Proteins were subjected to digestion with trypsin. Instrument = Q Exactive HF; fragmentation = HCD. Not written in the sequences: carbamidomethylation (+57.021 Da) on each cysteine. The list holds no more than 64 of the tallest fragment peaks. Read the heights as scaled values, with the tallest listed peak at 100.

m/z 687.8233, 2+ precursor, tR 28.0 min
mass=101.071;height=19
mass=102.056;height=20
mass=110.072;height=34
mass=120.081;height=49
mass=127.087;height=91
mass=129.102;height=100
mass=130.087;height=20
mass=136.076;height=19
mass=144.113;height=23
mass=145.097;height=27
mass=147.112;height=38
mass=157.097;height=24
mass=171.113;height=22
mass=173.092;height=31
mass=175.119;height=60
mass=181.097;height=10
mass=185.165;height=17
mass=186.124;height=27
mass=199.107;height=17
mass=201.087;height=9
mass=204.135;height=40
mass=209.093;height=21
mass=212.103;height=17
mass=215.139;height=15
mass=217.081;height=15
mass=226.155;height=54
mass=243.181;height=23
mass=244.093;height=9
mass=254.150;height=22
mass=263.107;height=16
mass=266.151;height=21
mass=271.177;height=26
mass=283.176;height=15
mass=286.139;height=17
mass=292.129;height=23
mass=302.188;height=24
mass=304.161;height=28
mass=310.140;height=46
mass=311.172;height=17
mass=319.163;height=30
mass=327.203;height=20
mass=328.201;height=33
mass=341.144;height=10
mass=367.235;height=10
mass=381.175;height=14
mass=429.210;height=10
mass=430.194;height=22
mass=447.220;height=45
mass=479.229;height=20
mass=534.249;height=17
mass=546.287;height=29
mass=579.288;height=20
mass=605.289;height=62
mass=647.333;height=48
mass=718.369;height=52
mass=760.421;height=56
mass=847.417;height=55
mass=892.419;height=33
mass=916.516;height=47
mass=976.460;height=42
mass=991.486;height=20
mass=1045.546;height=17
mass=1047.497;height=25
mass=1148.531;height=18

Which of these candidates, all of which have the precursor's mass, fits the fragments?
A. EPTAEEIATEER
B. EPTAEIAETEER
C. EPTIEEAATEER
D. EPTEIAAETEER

It's A: EPTAEEIATEER. Matched b and y ions stand at 9 for A, 7 for B, 6 for C and 5 for D.

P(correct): 0.99
Matched peaks: 102.056 (a1), 175.119 (y1), 199.107 (a2), 209.093 (b2-H2O), 304.161 (y2), 310.140 (b3-H2O), 381.175 (b4-H2O), 534.249 (y4), 605.289 (y5), 718.369 (y6), 847.417 (y7), 976.460 (y8), 1047.497 (y9), 1148.531 (y10)